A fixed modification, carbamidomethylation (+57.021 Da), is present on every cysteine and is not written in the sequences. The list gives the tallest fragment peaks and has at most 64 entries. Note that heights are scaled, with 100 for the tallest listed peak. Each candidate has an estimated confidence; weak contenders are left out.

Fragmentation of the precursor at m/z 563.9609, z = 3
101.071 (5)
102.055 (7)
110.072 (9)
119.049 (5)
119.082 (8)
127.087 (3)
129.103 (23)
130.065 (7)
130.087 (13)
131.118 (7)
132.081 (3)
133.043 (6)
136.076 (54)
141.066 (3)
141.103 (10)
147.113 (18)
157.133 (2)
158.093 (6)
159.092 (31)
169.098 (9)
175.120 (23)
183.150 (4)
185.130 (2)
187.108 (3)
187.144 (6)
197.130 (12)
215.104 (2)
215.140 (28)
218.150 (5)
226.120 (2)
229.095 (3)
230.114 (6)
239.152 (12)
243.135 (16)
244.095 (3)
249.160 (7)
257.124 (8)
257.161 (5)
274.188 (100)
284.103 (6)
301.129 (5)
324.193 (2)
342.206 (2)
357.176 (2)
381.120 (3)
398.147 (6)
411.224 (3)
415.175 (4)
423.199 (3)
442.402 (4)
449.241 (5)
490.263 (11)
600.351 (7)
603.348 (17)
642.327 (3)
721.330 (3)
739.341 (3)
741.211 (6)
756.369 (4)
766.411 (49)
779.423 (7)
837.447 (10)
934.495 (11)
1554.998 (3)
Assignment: ELVWNNPAYLTDVR, probability 99%
Modifications: none; Elemental formula: C77H116N20O23; Theoretical neutral mass: 1688.8522 Da; Matched intensity: 65%; Bonds covered: 10 of 13; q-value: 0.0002; From protein: Flagellar filament outer layer protein (HMPREF9195_02104, A0AA87TE87); Protein positions: 224-237; Neutral mass: 1688.861 Da; Order not fixed by the main ion series: E1-L2, W4-N5, T11-D12
What each peak is:
ion	m/z
y1	175.120
y2	274.188
y4	490.263
y5	603.348
y6	766.411
y7	837.447
y8	934.495
b2	243.135
b3	342.206
b5	642.327
b6	756.369
y1-NH3	158.093
y2-NH3	257.161
b3-H2O	324.193
b6-NH3	739.341
a1	102.055
a2	215.140
int(PA-CO)	141.103
int(PA)	169.098
int(DV-CO)	187.108
int(DV)	215.104
int(NN)	229.095
int(WN)	301.129
int(WNN)	415.175
int(AYLT)	449.241
immonium Y	136.076
immonium W	159.092

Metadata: Sample details: organism: Treponema sp. T19; material: cell pellet. Enzyme used for proteolysis: trypsin. Instrument: Q Exactive.